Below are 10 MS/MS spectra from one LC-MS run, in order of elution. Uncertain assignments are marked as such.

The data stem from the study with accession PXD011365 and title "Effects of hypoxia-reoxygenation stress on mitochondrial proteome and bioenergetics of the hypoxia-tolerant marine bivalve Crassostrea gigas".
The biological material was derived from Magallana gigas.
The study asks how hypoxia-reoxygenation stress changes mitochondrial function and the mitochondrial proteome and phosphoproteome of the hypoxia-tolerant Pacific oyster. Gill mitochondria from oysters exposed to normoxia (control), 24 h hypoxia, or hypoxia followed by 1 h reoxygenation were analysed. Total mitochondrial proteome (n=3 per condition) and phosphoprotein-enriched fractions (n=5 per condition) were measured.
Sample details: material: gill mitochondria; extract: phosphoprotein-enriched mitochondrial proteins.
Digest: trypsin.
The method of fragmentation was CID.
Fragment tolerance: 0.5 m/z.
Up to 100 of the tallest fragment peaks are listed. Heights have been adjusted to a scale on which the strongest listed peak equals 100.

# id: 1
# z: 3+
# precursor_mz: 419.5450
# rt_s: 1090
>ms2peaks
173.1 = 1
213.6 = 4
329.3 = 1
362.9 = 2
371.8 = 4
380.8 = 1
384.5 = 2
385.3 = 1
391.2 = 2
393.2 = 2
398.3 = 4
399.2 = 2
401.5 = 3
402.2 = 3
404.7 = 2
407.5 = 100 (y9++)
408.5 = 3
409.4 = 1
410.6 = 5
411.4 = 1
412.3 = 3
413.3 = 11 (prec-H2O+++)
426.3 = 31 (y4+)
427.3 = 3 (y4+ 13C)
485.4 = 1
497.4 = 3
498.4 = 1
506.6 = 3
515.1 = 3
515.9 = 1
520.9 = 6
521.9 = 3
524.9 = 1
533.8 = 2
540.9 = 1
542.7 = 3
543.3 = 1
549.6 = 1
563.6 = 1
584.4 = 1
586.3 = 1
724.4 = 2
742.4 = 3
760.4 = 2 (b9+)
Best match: ATAEAAASSAPPGR (prob. 99%)
PTMs: none | Neutral mass: 1255.613 Da | Residues whose order the peaks leave open: A1-A5, A6-S9, P11-R14

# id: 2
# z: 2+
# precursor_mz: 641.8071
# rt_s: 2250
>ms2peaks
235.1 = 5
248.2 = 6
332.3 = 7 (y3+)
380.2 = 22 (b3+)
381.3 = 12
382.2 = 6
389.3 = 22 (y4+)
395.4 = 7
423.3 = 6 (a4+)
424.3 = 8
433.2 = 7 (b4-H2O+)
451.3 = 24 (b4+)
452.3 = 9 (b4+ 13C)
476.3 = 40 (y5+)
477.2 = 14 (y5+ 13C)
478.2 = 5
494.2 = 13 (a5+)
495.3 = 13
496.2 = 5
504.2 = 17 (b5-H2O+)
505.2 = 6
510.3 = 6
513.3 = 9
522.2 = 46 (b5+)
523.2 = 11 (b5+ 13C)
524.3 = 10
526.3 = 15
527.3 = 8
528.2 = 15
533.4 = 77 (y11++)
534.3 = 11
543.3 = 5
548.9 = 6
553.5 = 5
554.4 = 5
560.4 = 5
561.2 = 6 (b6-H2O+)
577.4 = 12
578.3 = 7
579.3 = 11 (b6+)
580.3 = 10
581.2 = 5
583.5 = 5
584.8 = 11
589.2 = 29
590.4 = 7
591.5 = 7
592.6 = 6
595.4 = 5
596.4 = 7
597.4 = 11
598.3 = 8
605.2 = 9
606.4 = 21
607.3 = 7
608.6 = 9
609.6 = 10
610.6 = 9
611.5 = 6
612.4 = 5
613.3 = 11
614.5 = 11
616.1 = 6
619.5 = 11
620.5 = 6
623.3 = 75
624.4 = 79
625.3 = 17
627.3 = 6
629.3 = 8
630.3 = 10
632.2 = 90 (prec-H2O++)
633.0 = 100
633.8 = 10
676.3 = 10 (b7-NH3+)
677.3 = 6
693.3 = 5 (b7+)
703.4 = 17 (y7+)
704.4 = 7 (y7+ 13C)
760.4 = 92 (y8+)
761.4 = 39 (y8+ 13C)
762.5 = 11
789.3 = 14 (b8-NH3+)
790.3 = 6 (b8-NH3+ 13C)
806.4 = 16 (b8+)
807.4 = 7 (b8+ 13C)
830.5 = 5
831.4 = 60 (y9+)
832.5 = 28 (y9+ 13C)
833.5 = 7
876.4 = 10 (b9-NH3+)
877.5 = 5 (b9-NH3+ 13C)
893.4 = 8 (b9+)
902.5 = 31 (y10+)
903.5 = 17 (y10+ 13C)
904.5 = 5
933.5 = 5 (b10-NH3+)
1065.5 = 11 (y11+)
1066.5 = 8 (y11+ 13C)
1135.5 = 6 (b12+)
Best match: TDYAAGNLSGGQK at M+1 (prob. 99%)
PTMs: none | Neutral mass: 1281.600 Da (M+1 peak) | Residues whose order the peaks leave open: T1-D2, G11-Q12

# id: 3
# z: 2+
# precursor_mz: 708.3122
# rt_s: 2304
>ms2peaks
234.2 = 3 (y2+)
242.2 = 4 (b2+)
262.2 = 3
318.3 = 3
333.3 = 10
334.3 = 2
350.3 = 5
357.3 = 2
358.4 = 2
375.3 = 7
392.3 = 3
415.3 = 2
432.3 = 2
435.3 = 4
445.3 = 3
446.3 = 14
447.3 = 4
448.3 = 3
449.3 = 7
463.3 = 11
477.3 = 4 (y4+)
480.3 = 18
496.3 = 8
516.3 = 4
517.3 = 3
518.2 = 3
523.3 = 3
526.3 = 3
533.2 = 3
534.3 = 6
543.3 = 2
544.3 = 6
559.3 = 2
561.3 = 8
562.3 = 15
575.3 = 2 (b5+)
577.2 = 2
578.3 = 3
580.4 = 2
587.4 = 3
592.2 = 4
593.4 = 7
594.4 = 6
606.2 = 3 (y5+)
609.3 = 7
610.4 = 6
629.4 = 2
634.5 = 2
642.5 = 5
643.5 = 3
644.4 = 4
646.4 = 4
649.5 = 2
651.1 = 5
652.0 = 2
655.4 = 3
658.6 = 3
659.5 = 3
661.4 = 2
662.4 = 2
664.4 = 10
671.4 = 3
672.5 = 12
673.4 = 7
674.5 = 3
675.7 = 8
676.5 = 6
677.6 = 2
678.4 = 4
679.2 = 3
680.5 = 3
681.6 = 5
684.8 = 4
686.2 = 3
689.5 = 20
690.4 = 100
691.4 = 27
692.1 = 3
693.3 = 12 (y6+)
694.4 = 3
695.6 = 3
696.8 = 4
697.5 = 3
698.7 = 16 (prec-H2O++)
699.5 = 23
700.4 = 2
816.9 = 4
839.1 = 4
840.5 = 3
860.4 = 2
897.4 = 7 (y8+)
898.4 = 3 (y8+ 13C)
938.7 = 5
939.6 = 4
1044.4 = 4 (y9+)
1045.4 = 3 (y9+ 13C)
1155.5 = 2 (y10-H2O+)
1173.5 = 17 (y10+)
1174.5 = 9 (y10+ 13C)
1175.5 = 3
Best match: LQEM(ox)GFSENESK at M+1 (prob. 99%)
PTMs: oxidation on M4 | Neutral mass: 1414.610 Da (M+1 peak) | Residues whose order the peaks leave open: L1-Q2, N9-E10, S11-K12

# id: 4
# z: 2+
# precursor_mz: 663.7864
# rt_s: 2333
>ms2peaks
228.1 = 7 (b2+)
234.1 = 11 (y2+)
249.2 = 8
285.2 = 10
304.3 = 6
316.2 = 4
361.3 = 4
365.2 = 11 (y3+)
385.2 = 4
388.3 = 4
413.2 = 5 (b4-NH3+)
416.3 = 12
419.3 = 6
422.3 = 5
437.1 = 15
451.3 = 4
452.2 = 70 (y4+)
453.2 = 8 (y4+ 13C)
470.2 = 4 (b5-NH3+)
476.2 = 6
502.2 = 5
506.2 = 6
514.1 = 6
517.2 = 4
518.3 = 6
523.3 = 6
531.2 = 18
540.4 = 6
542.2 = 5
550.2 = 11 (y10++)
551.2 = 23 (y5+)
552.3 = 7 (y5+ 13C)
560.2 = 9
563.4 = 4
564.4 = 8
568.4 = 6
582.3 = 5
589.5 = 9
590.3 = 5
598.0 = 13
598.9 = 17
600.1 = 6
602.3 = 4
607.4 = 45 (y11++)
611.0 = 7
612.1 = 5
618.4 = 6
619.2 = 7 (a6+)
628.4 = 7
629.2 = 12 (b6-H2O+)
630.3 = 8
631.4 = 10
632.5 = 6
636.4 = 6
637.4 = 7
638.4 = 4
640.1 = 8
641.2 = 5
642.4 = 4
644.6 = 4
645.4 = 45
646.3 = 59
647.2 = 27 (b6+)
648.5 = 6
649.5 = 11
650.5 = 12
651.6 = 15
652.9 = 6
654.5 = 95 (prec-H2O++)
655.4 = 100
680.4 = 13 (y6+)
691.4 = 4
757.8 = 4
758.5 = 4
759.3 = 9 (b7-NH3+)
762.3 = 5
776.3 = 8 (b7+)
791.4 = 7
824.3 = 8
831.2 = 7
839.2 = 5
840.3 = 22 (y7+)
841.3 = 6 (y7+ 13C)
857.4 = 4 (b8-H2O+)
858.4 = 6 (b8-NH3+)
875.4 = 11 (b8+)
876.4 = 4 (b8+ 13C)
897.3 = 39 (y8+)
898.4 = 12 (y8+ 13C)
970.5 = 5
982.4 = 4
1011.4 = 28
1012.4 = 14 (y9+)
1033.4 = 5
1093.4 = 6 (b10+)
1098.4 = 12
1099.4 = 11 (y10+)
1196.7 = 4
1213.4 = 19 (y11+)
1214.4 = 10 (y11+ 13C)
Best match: INSN(deam)GC(cam)EVSMSK (prob. 45%); else IN(deam)SNGC(cam)EVSMSK (prob. 45%)
The doubt is over which residue is modified.
Neutral mass: 1325.558 Da

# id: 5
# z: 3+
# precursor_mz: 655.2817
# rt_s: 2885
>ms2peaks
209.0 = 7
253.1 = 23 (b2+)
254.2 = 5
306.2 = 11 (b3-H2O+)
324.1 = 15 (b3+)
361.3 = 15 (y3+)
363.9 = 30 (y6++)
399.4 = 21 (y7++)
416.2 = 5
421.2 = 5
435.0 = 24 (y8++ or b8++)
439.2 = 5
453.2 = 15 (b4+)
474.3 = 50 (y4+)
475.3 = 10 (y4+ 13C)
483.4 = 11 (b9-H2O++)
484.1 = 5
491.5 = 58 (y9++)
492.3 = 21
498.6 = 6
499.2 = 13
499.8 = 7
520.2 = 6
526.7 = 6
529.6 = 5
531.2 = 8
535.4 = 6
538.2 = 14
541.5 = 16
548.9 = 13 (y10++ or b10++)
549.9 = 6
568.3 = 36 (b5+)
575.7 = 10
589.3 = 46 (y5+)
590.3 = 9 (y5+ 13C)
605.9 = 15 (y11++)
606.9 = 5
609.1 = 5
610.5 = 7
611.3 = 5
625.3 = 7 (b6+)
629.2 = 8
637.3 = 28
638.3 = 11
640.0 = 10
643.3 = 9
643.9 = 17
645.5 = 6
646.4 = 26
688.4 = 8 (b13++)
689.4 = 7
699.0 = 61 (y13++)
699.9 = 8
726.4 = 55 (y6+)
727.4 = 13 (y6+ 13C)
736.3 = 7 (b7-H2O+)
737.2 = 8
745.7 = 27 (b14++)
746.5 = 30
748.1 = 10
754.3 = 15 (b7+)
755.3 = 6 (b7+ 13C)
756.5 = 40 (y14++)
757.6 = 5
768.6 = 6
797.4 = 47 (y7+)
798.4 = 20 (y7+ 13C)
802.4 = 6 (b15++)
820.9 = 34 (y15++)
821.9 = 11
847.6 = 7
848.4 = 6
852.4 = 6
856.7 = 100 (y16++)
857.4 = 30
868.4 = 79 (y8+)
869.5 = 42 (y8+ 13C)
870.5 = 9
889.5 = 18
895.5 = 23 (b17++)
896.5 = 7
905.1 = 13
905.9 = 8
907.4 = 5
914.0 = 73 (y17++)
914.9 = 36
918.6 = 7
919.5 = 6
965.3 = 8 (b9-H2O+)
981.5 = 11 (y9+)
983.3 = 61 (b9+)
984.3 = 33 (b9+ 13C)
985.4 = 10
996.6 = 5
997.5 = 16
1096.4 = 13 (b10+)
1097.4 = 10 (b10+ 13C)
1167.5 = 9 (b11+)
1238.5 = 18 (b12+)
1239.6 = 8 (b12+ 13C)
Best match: HDAEN(deam)GENDIAAHDIGER (prob. 99%)
PTMs: deamidation on N5 | Neutral mass: 1962.823 Da | Residues whose order the peaks leave open: N8-D9, G16-E17

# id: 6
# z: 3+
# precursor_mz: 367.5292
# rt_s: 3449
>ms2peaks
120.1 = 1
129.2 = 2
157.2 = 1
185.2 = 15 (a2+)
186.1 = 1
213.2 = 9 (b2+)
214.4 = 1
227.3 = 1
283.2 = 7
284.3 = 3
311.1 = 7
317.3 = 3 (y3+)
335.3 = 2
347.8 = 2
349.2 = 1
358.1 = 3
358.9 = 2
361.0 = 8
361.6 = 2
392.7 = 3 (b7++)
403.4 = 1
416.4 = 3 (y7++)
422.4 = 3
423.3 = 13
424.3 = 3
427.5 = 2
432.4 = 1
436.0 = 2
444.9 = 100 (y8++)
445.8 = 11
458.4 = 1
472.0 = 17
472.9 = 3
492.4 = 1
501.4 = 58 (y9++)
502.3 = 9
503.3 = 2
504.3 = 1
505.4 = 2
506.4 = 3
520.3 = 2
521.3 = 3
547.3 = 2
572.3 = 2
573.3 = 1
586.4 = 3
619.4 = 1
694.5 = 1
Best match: VLGHFN(deam)DIGK (prob. 98%)
PTMs: deamidation on N6 | Neutral mass: 1099.566 Da | Residues whose order the peaks leave open: H4-D7, I8-K10

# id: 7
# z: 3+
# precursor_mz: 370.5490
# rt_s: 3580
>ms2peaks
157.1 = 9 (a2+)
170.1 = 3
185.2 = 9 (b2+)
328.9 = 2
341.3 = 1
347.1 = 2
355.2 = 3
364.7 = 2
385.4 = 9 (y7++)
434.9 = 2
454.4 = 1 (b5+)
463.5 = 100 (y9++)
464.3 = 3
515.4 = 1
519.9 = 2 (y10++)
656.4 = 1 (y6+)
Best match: ALGVLN(deam)GHLSK (prob. 95%)
PTMs: deamidation on N6 | Neutral mass: 1108.625 Da | Residues whose order the peaks leave open: G3-V4, N6-K11

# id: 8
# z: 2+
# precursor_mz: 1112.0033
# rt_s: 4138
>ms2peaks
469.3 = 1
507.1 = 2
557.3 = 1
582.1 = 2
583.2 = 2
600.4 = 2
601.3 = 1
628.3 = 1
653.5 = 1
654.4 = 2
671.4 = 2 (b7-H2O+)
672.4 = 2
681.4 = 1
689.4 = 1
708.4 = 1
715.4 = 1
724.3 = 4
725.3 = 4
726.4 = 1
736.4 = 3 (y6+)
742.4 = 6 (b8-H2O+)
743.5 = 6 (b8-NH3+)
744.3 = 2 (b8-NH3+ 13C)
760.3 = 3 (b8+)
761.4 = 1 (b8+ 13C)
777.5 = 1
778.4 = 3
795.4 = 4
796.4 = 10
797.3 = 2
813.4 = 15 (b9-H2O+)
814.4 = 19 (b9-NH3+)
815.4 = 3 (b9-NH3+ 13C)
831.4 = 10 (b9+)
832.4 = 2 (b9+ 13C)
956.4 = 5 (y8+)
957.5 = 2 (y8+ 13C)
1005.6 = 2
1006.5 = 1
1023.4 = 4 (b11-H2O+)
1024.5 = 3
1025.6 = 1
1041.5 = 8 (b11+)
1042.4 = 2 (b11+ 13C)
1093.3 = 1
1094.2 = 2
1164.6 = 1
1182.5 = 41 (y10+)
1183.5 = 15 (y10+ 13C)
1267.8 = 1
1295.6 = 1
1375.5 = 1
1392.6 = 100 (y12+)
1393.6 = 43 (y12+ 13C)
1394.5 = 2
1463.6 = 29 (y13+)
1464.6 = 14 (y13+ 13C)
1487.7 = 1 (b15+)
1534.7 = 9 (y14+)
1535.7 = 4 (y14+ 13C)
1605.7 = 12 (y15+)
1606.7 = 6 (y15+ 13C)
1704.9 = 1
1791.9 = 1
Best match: NTESSVAAAPLPEGYNDGC(cam)TR(me) (prob. 60%); else NTESSVAAAPLPEGYND(me)GC(cam)TR (prob. 25%)
The doubt is over which residue is modified.
Neutral mass: 2221.992 Da

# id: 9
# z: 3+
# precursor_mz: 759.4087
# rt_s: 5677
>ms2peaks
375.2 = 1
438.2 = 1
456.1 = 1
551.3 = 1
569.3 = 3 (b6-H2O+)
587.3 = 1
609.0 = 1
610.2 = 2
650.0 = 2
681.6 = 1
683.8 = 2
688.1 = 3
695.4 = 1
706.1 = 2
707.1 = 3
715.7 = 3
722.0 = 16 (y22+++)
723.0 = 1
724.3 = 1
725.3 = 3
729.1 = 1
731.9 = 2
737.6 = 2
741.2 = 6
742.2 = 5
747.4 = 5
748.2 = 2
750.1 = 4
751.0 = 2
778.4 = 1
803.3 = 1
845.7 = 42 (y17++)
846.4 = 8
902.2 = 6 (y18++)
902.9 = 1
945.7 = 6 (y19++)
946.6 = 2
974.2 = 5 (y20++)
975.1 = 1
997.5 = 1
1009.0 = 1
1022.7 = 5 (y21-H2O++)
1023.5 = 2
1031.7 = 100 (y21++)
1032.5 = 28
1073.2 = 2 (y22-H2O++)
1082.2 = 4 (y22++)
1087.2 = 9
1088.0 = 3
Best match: LTN(deam)GSIPIIGVGGVSSGQEAYKK (prob. 85%)
PTMs: deamidation on N3 | Neutral mass: 2275.204 Da | Residues whose order the peaks leave open: P7-K23

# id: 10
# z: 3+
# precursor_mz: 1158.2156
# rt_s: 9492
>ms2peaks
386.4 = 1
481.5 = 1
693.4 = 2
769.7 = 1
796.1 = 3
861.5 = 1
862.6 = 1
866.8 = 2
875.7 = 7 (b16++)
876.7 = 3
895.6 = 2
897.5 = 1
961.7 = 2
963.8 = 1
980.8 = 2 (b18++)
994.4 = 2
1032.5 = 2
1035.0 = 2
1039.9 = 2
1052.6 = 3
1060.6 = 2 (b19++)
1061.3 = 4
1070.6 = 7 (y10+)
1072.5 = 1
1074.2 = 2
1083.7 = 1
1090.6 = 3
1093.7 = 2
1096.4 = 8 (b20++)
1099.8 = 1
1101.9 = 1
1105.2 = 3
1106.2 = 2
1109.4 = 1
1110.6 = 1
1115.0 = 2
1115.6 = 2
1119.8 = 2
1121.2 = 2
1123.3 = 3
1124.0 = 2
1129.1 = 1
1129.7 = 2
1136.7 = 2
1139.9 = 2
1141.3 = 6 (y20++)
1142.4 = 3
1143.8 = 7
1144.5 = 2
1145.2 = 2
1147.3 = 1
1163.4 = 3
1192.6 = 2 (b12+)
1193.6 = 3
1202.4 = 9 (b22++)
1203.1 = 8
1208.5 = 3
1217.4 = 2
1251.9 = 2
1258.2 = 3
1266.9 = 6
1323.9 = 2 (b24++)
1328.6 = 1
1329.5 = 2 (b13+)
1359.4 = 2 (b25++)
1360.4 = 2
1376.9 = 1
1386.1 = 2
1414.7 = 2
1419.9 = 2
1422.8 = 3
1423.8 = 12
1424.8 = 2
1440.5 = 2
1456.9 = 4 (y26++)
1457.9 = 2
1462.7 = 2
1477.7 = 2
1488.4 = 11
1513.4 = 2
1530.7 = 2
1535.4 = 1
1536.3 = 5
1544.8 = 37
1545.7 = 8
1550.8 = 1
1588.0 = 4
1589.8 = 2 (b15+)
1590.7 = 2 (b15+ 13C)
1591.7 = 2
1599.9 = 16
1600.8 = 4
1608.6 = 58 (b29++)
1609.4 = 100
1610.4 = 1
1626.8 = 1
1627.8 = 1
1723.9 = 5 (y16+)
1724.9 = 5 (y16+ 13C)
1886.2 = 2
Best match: GIEGGFGSDC(cam)LVHLFC(cam)PLC(cam)ALVQDAQEIQPAA (prob. 99%)
PTMs: carbamidomethylation on C10, carbamidomethylation on C16 and carbamidomethylation on C19 | Neutral mass: 3471.625 Da | Residues whose order the peaks leave open: G1-F6, G7-V12, L14-F15, P17-L18, L21-V22, Q23-D24, Q26-Q29, P30-A32